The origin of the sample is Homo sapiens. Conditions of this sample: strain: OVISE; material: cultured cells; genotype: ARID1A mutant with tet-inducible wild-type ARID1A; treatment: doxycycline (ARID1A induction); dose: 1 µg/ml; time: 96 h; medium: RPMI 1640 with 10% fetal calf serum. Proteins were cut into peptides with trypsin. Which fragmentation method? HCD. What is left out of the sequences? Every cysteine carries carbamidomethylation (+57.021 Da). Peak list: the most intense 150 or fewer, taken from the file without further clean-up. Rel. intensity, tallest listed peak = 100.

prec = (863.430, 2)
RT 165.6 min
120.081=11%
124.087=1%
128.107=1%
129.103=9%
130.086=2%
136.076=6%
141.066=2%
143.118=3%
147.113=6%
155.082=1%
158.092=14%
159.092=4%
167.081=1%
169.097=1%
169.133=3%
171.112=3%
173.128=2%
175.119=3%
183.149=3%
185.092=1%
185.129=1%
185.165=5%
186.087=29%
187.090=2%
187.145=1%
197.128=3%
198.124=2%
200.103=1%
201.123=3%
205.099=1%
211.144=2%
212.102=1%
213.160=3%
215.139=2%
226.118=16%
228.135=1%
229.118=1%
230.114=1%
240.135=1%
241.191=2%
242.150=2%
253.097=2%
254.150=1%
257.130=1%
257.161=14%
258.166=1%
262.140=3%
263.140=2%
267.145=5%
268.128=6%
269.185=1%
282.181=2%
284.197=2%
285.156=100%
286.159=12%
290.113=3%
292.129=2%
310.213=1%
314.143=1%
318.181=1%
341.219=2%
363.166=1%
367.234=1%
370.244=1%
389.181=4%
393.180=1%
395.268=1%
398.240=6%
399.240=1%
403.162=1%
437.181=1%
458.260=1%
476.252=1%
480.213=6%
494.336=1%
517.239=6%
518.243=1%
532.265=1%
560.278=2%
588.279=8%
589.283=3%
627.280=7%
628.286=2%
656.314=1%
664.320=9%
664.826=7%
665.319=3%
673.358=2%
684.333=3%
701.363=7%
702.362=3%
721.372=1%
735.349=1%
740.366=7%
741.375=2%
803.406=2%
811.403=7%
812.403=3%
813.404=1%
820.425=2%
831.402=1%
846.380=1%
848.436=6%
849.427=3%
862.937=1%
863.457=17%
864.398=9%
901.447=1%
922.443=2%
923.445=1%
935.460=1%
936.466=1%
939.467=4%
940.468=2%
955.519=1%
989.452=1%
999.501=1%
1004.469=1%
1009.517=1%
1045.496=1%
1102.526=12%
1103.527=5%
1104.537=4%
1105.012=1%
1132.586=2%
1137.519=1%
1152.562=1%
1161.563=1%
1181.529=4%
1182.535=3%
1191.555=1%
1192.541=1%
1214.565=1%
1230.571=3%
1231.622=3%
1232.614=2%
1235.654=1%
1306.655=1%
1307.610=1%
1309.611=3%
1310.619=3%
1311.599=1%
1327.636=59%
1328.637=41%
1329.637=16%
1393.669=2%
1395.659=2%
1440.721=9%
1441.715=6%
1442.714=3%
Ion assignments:
147.113: y1
262.140: y2
393.180: y3
480.213: y4
627.280: y5
740.366: y6
811.403: y7
939.467: y8
1102.526: y9
1327.636: y11
664.320: y11^2
1440.721: y12
186.087: b2
285.156: b3
398.240: b4
129.103: y1-H2O
130.086: y1-NH3
922.443: y8-NH3
267.145: b3-H2O
268.128: b3-NH3
158.092: a2
257.161: a3
370.244: a4
862.937: p^2
143.118: int AV-CO
171.112: int AV
183.149: int IP-CO
185.129: int AL
185.165: int VI-CO
198.124: int PQ-CO
200.103: int QA
211.144: int IP
213.160: int VI
226.118: int PQ
284.197: int AVI
292.129: int QY
310.213: int VIP
363.166: int YQA
389.181: int PQY
476.252: int YQAL
517.239: int PQYQ
588.279: int PQYQA
701.363: int PQYQAL
120.081: F immonium
136.076: Y immonium
187.090: b2 M+1
258.166: a3 M+1
286.159: b3 M+1
399.240: b4 M+1
518.243: int PQYQ M+1
589.283: int PQYQA M+1
628.286: y5 M+1
664.826: y11^2 M+1
702.362: int PQYQAL M+1
741.375: y6 M+1
812.403: y7 M+1
813.404: y7 M+2
923.445: y8-NH3 M+1
940.468: y8 M+1
1103.527: y9 M+1
1104.537: y9 M+2
1328.637: y11 M+1
1329.637: y11 M+2
1441.715: y12 M+1
1442.714: y12 M+2
Suggested sequence: NAVIPQYQALFSMDK as its M+1 isotope
Probability correct: 0.90
Could also be: none
Modifications: none
Molecular formula: C78H121N19O23S
Explained intensity: 77%
Bonds covered: 12 of 14
Protein: ATP-dependent clpX-like chaperone, mitochondrial (CLPX, O76031)
Taxon: Homo sapiens
Residues whose order the peaks leave open: N1-A2, P5-Q6